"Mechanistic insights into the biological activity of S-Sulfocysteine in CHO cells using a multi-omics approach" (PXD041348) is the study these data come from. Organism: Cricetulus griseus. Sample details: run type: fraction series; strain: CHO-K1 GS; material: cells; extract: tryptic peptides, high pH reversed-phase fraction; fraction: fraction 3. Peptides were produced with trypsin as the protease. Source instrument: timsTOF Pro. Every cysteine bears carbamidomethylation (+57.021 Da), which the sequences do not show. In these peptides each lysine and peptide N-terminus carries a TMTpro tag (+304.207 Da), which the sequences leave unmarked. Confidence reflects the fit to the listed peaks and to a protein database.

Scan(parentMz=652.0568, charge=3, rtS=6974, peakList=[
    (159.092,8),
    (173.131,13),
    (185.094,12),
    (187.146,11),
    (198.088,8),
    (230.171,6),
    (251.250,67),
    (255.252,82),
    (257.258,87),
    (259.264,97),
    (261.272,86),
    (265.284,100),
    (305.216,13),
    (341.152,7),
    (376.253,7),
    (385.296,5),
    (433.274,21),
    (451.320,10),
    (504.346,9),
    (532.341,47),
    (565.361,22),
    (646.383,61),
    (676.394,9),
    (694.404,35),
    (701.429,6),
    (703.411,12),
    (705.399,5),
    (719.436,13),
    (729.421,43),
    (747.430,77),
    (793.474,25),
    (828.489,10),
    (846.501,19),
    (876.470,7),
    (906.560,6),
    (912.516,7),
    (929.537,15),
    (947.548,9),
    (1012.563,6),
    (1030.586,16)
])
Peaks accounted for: [(747.430, "b(5)"), (646.383, "b(4)"), (532.341, "b(3)"), (729.421, "b(5)-H2O"), (694.404, "y(3)"), (793.474, "y(4)"), (565.361, "y(2)"), (433.274, "b(2)"), (846.501, "b(6)"), (1030.586, "b(8)-H2O"), (929.537, "b(7)-H2O"), (719.436, "a(5)"), (305.216, "tag ion"), (451.320, "y(1)"), (828.489, "b(6)-H2O"), (947.548, "b(7)"), (676.394, "y(3)-H2O"), (504.346, "a(3)"), (376.253, "b(1)"), (906.560, "y(5)")]
Sequences that fit:
#1 AGVNTVTTLVENK	99%
Monoisotopic mass: 1953.1392 Da
Share of listed intensity explained: 42%
Bonds covered: 12 of 12
Measured neutral mass: 1953.149 Da
Order not shown by the fragments: none